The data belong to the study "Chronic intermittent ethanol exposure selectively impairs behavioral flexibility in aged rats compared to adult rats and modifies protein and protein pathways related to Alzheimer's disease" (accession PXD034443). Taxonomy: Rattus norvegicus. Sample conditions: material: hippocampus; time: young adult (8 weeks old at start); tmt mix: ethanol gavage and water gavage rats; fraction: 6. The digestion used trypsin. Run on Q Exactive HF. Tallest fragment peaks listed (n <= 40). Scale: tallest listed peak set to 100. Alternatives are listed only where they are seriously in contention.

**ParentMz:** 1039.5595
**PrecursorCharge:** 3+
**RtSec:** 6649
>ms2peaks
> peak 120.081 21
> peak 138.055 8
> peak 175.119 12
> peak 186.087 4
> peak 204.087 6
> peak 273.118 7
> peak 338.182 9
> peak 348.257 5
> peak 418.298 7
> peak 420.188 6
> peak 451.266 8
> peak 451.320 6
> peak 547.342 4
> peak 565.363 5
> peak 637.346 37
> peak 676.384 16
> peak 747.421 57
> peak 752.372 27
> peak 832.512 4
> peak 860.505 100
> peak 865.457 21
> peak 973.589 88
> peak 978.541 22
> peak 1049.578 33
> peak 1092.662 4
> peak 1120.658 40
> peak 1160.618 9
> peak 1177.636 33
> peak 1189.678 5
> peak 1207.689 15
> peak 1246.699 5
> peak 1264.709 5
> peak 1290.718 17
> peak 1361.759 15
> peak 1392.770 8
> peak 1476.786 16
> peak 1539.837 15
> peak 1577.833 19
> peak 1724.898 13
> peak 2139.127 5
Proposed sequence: (tmtpro)-LEEALLFSGQFTDALQALIDWLYR, firm
Mods: a TMTpro tag on the N-terminus | Monoisotopic mass: 3115.6555 Da | Error: +0.4 ppm | Bond coverage: 23 of 23 | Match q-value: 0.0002 | Observed mass: 3115.657 Da | Order not shown by the fragments: none
Ions assigned:
mz,ion
860.505,b(5)
973.589,b(6)
747.421,b(4)
1120.658,b(7)
637.346,y(4)
1049.578,y(8)
1177.636,y(9)
752.372,y(5)
978.541,y(7)
120.081,immonium F
865.457,y(6)
1577.833,y(13)
1290.718,y(10)
1476.786,y(12)
676.384,b(3)
1539.837,b(11)
1361.759,y(11)
1207.689,b(8)
1724.898,y(14)
175.119,y(1)
1160.618,y(9)-NH3
338.182,y(2)
1392.770,b(10)
451.266,y(3)
273.118,int(SGQ)
418.298,b(1)
420.188,int(FSGQ)
1189.678,b(8)-H2O
1246.699,b(9)-H2O
2139.127,b(17)
1264.709,b(9)
1092.662,a(7)
547.342,b(2)
832.512,a(5)
186.087,int(GQ)